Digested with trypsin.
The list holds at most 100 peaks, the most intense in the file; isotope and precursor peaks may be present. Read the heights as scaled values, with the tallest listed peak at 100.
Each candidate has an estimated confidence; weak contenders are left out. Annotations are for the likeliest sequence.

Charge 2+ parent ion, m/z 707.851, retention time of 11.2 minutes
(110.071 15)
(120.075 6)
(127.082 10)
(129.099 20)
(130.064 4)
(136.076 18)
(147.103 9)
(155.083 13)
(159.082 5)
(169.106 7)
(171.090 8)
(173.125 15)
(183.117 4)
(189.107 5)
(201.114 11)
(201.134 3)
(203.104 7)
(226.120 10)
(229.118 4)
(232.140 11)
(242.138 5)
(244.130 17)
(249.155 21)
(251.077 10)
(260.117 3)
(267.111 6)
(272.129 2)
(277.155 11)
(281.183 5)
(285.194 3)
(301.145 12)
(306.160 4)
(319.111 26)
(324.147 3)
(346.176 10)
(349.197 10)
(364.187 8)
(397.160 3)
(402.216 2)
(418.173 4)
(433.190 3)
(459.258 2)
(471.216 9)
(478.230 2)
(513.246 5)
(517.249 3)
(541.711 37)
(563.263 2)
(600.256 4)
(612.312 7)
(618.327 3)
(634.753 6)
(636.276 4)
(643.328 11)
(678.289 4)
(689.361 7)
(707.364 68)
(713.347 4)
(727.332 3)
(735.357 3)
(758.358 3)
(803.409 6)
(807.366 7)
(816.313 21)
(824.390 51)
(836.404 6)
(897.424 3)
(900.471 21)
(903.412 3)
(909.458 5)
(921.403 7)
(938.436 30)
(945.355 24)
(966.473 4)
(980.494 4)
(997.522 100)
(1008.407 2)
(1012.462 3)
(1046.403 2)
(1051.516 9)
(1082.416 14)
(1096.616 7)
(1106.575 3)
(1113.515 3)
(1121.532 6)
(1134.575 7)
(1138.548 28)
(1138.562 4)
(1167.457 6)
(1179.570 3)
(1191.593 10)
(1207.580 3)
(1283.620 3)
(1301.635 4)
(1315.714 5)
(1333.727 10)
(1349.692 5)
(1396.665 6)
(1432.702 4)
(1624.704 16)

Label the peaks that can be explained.
  110.07 imm(H)
  136.08 imm(Y)
  244.13 y2-H2O
  277.16 b2
  346.18 b3-H2O
  364.19 b3
  459.26 b4-H2O
  478.23 internal YSLN
  513.25 y4
  612.31 y5
  678.29 internal PDVNHD
  727.33 y6
  807.37 y7-NH3
  824.39 y7
  921.40 y8-NH3
  938.44 y8
  1051.52 y9
  1121.53 y10-NH3
  1138.55 y10
  1283.62 y11-H2O

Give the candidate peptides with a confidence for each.
IYSLNPDVNHDK (confidence 0.99)

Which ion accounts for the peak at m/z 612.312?
The identity of the m/z 612.312 peak is y5: the last 5 residues (VNHDK), charge 1+.

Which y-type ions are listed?
y4, y5, y6, y7, y8, y9 and y10.